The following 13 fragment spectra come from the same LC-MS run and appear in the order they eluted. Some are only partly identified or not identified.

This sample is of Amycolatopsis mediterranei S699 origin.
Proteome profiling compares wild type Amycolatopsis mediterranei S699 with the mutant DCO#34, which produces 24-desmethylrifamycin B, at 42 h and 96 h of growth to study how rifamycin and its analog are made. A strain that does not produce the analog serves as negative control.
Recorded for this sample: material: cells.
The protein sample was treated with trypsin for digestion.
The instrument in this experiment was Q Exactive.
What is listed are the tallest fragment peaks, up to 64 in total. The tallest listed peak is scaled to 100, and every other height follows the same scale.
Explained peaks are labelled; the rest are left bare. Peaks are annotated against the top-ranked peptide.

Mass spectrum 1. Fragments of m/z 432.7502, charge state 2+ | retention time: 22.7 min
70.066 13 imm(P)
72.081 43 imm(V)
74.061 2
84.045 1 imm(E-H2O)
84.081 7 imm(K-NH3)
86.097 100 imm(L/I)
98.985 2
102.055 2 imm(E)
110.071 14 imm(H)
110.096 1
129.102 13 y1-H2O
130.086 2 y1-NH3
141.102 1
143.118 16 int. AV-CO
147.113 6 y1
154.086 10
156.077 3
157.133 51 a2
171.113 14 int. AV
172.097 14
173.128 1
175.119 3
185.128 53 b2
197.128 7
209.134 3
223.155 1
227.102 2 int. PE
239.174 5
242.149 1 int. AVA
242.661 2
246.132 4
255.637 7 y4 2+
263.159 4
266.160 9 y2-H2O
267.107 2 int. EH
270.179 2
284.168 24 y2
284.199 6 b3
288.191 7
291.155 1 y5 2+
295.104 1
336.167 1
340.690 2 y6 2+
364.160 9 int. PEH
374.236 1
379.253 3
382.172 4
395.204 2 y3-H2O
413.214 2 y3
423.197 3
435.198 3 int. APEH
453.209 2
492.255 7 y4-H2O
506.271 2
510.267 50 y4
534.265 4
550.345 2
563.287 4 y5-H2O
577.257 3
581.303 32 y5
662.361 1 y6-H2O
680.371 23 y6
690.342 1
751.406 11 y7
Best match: LAVAPEHK (secure, 99%)

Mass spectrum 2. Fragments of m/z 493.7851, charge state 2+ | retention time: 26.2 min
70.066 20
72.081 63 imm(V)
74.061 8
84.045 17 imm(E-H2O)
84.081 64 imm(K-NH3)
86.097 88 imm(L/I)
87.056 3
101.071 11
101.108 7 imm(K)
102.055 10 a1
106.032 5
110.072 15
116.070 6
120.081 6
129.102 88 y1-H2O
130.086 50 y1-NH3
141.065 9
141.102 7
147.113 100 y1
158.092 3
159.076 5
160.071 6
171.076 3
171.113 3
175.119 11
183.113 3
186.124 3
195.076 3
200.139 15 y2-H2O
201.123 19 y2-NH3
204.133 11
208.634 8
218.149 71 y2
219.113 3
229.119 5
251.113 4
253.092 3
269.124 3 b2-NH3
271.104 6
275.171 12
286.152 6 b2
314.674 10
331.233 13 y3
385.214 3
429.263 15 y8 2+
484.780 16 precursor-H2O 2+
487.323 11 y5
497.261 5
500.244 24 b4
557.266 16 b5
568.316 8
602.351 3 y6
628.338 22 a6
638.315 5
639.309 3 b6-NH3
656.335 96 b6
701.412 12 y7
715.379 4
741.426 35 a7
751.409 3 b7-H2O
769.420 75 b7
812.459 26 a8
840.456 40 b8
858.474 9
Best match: ERVDGVLAK (secure, 99%)

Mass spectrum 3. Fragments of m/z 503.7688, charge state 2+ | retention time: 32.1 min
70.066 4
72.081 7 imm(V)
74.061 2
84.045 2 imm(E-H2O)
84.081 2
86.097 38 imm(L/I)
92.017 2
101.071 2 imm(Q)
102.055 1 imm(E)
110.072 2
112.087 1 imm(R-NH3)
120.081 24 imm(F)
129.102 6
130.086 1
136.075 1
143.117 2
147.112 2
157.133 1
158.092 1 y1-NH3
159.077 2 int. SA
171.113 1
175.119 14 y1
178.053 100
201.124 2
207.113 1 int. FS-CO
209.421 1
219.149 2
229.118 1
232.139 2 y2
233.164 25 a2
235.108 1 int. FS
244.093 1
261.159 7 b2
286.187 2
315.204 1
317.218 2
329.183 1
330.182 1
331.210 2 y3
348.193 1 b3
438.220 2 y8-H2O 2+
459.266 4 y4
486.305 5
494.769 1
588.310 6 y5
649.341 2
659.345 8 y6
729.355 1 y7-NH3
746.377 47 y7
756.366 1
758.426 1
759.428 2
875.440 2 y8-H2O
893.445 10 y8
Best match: IFSAEQVGR (secure, 99%)

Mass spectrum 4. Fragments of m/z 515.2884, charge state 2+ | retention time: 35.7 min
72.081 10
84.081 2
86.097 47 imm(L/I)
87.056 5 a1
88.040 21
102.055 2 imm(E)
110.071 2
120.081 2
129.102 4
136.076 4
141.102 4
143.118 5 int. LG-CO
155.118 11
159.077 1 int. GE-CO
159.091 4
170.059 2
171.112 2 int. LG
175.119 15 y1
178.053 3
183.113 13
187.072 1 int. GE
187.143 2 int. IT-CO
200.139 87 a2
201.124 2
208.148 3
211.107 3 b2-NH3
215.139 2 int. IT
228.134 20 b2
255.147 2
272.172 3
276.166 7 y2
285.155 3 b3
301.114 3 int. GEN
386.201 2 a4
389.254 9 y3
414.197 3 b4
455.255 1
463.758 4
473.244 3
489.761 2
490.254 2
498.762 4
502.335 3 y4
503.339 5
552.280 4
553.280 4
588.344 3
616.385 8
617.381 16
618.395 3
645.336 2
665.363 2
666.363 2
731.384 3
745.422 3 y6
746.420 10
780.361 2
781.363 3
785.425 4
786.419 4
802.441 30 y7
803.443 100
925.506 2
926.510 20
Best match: NLGENIITR (secure, 99%)

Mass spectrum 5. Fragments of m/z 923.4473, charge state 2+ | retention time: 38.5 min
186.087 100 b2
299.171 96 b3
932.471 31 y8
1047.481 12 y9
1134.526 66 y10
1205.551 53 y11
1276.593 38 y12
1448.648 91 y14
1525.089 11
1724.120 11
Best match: GQLVGDAASDTDDEVVVR (probable, 90%)

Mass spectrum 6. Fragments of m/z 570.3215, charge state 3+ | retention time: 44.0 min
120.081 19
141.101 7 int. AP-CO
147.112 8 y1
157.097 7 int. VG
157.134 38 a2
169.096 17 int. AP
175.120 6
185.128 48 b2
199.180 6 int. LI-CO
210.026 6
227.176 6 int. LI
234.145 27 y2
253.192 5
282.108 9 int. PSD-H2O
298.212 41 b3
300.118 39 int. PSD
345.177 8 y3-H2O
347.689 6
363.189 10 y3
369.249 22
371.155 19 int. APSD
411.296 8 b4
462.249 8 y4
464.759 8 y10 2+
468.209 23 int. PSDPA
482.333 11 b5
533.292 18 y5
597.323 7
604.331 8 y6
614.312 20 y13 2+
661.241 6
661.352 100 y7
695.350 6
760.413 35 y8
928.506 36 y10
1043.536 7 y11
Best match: ALIIAPSDPAVGAAVESK (secure, 99%)

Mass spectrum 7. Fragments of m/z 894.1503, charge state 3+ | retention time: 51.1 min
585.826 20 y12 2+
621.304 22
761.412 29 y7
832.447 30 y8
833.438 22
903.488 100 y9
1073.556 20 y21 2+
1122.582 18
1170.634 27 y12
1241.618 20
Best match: VGIPAPPHAIVEVDDPGLAATAVSLDR (uncertain, 60%)

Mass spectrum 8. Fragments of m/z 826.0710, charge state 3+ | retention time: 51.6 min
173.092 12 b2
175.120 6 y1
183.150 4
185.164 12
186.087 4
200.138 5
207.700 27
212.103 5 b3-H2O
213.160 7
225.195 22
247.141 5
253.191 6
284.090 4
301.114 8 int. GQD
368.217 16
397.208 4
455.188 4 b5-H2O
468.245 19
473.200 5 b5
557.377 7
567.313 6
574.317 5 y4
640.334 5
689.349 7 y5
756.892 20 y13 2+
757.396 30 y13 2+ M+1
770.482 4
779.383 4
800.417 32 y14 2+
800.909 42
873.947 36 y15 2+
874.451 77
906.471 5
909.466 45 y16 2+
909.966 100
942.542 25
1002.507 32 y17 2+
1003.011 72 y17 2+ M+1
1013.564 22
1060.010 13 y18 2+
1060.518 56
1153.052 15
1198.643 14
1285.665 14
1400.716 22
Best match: ATGQDWAFSPTLAVVQDDRWGR (probable, 90%)

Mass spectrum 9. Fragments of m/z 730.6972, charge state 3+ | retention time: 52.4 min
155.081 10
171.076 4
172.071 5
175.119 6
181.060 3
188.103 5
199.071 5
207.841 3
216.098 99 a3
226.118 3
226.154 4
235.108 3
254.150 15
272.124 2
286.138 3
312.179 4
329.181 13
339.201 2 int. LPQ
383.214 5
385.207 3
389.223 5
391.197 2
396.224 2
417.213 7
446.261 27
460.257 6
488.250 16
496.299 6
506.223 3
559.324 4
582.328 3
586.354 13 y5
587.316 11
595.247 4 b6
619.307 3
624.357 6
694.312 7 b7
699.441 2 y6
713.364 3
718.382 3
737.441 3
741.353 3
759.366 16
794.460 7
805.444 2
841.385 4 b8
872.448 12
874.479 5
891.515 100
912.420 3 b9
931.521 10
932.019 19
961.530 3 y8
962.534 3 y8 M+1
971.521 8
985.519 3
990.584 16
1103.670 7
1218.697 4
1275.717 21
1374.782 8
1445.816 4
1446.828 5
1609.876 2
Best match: DAGHDVVFATSEDFLPQLTK (probable, 90%)
Probable second peptide in the scan: TNLPGVYAVGDIVPGLQLAHR/3 at m/z 730.74, with y1 175.12, y2 312.18, b3 329.18, y3 383.21, y4 496.30, b6 582.33, y5 624.36, y6 737.44, y7 794.46, y8 891.52, y9 990.58, y10 1103.67, y11 1218.70, y12 1275.72, y13 1374.78, y14 1445.82

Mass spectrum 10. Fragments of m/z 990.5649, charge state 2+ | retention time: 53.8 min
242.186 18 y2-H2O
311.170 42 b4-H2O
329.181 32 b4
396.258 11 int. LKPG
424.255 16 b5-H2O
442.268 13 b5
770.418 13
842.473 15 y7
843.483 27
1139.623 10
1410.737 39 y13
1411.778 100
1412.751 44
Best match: AGLSLKPGTALEPWLDALK (uncertain, 60%)

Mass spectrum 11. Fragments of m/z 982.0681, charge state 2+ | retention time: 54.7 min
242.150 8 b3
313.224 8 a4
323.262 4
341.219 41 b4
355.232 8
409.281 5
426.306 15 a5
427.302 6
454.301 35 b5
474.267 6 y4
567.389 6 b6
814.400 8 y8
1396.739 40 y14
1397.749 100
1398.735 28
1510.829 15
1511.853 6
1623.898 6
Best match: LGAVIIPASTLLGPADLADR (probable, 90%)

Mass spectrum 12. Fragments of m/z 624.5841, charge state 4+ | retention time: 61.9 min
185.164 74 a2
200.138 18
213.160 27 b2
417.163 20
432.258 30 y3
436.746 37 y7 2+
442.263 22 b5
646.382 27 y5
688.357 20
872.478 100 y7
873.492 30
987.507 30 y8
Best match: VLASAVANAENNLQLDPETLWVK (probable, 90%)

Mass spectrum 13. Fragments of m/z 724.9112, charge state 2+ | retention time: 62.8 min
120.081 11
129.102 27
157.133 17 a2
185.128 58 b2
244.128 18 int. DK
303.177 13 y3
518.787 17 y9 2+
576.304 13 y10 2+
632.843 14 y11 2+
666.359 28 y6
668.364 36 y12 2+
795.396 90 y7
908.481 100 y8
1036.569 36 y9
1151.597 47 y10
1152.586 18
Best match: IAIDKLESYLAGR (secure, 99%)